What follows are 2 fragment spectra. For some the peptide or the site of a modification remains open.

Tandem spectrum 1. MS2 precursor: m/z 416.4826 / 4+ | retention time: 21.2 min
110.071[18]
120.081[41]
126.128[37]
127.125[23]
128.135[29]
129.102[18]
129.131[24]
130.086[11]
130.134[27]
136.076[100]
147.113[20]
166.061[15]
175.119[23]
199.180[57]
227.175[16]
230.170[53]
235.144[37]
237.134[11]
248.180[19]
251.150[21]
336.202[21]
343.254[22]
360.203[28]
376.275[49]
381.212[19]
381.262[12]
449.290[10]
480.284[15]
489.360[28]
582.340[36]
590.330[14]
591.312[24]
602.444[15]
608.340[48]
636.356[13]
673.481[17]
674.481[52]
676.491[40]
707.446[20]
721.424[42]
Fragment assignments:
129.10,y1-H2O
130.09,y1-NH3
136.08,Y immonium
147.11,y1
707.45,y5
Match: KESYSVYVYK[Carbamidomethyl]VLK
Conf.: very low, 30%
Other candidates: something unlisted - medium, 70%

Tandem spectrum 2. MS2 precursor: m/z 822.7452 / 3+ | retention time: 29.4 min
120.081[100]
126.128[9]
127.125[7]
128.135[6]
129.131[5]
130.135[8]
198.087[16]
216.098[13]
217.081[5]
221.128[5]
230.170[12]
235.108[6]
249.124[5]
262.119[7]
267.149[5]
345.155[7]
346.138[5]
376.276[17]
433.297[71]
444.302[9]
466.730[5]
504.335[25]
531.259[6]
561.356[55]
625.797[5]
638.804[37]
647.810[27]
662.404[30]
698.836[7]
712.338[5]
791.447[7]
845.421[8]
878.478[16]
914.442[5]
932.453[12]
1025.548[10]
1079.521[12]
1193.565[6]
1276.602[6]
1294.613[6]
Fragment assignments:
531.26,y11-H2O++
712.34,y14++
1079.52,y11
1193.57,y12
Match: TLDLLAMEPGMVNGETESSTAGLK picked at isotope +2
Conf.: low, 55%
Other candidates: something unlisted - low, 45%

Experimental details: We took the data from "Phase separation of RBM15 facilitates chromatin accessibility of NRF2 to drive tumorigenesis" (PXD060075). The sample derives from Homo sapiens. Sample conditions: extract: immunoprecipitate, in-gel digest. The peptides come from proteins digested with trypsin. The fragmentation method was HCD, and the measurements were made on Q Exactive.